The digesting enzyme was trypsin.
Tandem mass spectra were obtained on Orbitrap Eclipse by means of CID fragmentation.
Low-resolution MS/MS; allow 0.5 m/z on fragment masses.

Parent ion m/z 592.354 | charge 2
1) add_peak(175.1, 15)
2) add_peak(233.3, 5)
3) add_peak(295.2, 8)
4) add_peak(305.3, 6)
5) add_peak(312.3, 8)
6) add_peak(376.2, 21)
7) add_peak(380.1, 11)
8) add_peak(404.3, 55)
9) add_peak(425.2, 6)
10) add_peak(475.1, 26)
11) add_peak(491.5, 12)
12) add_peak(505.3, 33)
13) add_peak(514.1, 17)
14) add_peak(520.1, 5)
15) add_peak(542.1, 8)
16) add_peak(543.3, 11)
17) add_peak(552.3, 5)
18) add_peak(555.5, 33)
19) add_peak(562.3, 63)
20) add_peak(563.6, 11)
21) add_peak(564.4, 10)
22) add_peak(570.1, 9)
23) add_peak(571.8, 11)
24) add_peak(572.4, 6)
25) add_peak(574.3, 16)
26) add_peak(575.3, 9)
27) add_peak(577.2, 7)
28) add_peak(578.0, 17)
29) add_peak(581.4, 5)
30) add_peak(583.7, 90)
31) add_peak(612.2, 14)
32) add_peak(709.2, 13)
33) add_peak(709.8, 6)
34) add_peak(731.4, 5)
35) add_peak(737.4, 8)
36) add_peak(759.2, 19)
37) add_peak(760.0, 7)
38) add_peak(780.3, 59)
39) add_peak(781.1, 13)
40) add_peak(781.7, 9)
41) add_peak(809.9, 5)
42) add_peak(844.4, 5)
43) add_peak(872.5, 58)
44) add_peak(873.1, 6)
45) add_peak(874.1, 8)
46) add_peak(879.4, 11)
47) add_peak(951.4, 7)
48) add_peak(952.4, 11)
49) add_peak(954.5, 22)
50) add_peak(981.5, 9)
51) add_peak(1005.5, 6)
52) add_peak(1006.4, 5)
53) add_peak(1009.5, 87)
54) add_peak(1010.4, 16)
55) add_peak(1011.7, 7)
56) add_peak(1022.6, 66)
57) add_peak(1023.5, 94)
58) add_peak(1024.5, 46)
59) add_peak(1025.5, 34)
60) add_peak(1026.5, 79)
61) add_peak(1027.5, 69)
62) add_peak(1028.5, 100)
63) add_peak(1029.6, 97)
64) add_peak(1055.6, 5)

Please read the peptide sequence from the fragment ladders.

The precursor has m/z 592.354 and charge 2+, which gives a neutral mass of 1182.693 Da.

y ladder from the C-terminus, baseline water + proton = 19.018:
y1 175.1: +156.1 = R
y3 425.2: +250.1 = a gap that could be H + L/I, or S + Y
y5 709.2: +284.0 = a gap that could be F + H, or H + M(+15.99), or Q + R
y6 780.3: +71.1 = A
Subtract the last y ion from the whole peptide (MH+): 403.4 = V with the terminal +304.21

b-ion ladder, read starting at the N-terminus, from a single proton (1.007):
b1 404.3: +403.3 = V with the terminal +304.21
b2 475.1: +70.8 = A
b3 612.2: +137.1 = H
b4 759.2: +147.0 = F
b5 872.5: +113.3 = L/I
b6 1009.5: +137.0 = H
Beyond the last b ion, up to the whole peptide (MH+, less water): 156.2 = R

Sequence matched: [TMTpro]-VAHFIHR (theoretical mass 1182.695 Da). Telling L from I takes more than these masses.

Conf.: 0.99
Fragment matches: 583.7 = parent-H2O++; 1009.5 = b(6)+; 780.3 = y(6)+; 872.5 = b(5)+; 404.3 = b(1)+; 505.3 = b(6)++; 475.1 = b(2)+; 376.2 = a(1)+; 759.2 = b(4)+; 1010.4 = b(6)+ iso1; 175.1 = y(1)+; 612.2 = b(3)+; 709.2 = y(5)+; 981.5 = a(6)+; 425.2 = y(3)+; 844.4 = a(5)+; 731.4 = a(4)+